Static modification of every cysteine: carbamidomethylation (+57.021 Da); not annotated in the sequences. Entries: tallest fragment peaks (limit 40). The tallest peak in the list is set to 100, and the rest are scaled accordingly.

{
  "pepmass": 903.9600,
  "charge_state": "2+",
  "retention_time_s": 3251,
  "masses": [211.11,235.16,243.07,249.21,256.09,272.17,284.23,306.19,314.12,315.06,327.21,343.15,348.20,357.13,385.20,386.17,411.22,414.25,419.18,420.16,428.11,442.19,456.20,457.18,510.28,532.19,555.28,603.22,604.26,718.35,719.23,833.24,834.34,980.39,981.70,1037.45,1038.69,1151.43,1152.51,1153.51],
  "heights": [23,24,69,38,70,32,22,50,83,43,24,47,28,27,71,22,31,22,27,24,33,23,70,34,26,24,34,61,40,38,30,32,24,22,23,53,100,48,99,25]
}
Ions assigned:
y2 +MR	306.19
y3 +I	419.18
y4 +L	532.19
y5 +A	603.22
y6 +D	718.35
y8 +FD	980.39
y9 +G	1037.45
y10 +N	1151.43
b3 +AAL	256.09
b4 +E	385.20
b5 +A	456.20
b6 +V	555.28
y9-H2O^2+	510.28
a4	357.13
y7 or y15^2+	833.24
b4 M+1	386.17
Potential peptides:
* AALEAVTNGFDDALIMR, 99%
Error: +4.0 ppm | Explained intensity: 42% | Backbone bonds with an ion: 12 of 16 | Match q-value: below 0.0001 | Protein's organism: Bacillus subtilis | Observed mass: 1805.905 Da

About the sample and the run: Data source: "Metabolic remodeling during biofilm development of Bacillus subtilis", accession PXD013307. Sample species: Bacillus subtilis subsp. subtilis NCIB 3610 = ATCC 6051 = DSM 10. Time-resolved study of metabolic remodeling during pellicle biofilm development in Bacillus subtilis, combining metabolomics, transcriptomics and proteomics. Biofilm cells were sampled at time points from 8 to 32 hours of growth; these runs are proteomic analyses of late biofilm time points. Proteins were proteolysed with trypsin. Fragmentation type: HCD. Fragment masses are of low resolution, good to about 0.5 m/z.